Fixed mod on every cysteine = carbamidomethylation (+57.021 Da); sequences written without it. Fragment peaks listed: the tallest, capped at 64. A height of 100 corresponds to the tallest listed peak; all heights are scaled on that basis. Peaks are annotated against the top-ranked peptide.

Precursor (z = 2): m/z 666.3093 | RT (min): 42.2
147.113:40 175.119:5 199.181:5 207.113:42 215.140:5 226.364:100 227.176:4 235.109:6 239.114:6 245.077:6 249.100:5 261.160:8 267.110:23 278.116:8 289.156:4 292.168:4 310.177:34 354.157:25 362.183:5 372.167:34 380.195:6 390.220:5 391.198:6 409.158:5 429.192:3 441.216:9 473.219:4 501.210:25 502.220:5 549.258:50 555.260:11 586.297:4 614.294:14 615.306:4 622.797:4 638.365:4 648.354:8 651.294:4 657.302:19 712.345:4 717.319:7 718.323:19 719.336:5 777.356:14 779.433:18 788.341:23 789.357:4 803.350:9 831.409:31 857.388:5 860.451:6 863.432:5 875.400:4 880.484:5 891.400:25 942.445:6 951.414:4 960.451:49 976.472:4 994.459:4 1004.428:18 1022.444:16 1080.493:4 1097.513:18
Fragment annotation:
- 147.113: y(1)
- 310.177: y(2)
- 441.216: y(3)
- 555.260: y(4)
- 718.323: y(5)
- 831.409: y(6)
- 960.451: y(7)
- 1097.513: y(8)
- 549.258: y(8)++
- 622.797: y(9)++
- 235.109: b(2)
- 372.167: b(3)
- 501.210: b(4)
- 614.294: b(5)
- 777.356: b(6)
- 891.400: b(7)
- 1022.444: b(8)
- 292.168: y(2)-H2O
- 942.445: y(7)-H2O
- 1080.493: y(8)-NH3
- 354.157: b(3)-H2O
- 1004.428: b(8)-H2O
- 207.113: a(2)
- 473.219: a(4)
- 586.297: a(5)
- 657.302: prec-H2O++
- 239.114: internal-HE-CO
- 249.100: internal-HE-H2O
- 267.110: internal-HE
- 278.116: internal-YN
- 362.183: internal-HEL-H2O
- 380.195: internal-HEL
- 391.198: internal-LYN
Potential peptides: {"SFHELYNMYK": "99%"}
Modified residues: none
Elemental formula: C62H86N14O17S
Explained intensity: 68%
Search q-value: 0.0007
Organism: Homo sapiens

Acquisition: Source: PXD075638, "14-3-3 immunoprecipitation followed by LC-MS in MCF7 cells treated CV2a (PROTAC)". Sample species: Homo sapiens. Recorded for this sample: strain: MCF7; material: cells; extract: pan-14-3-3 immunoprecipitation. Proteins were cut into peptides with trypsin. Spectra were recorded on Orbitrap Exploris 480 using HCD fragmentation.